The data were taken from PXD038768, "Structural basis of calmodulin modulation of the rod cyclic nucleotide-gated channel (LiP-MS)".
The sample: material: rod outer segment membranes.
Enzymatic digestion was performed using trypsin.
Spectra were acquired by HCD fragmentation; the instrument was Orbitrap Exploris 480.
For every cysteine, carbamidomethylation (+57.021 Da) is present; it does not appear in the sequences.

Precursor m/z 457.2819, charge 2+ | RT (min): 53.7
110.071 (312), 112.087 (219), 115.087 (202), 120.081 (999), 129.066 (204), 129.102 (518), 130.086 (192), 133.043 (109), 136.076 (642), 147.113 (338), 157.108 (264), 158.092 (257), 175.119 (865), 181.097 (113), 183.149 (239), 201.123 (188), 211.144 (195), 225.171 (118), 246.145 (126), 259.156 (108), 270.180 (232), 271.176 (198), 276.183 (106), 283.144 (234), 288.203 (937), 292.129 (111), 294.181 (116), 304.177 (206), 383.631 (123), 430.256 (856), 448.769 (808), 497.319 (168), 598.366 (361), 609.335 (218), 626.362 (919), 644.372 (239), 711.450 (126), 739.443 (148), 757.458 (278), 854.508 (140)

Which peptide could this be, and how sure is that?
1. RINLELR	confident

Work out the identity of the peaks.
112.087 = immonium R-NH3, 157.108 = y1-H2O, 158.092 = y1-NH3, 175.119 = y1, 271.176 = y2-NH3, 288.203 = y2, 448.769 = precursor-NH3++, 497.319 = b4, 598.366 = a5, 609.335 = b5-NH3, 626.362 = b5, 644.372 = y5, 711.450 = a6, 739.443 = b6, 757.458 = y6

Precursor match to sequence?
A theoretical m/z of 457.2825 puts the error at -1.4 ppm.

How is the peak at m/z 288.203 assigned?
m/z 288.203, ion y2, the last 2 residues (LR), charge 1+.